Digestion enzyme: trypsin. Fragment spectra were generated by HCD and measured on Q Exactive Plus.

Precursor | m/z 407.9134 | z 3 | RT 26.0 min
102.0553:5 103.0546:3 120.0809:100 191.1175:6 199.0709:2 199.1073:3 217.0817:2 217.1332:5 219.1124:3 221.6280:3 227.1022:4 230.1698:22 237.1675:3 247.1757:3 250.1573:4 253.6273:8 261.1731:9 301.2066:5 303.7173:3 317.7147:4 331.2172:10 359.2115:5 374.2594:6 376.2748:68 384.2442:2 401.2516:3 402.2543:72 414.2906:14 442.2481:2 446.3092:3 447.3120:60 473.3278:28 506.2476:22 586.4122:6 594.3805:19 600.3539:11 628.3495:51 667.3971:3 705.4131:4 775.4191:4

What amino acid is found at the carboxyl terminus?
Lysine, i.e. K.

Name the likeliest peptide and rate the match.
[TMT6plex]-TAPEFAK[TMT6plex] (0.99)

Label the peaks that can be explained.
m/z 376.27: y1
m/z 447.31: y2
m/z 594.38: y3
m/z 331.22: b1
m/z 402.25: b2
m/z 628.35: b4
m/z 775.42: b5
m/z 705.41: y4-H2O
m/z 384.24: b2-H2O
m/z 374.26: a2
m/z 600.35: a4
m/z 191.12: int. FA-CO
m/z 199.11: int. PE-CO
m/z 219.11: int. FA
m/z 227.10: int. PE
m/z 102.06: immonium E
m/z 120.08: immonium F
m/z 230.17: tag ion

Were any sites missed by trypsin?
Missed cleavages: none.

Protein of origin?
Anti-sigma factor antagonist (DQK91_04905, A0A6P1ZNU3), residues 26 to 32.

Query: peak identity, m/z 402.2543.
m/z 402.2543: b2, the first 2 residues (TA), charge 1+.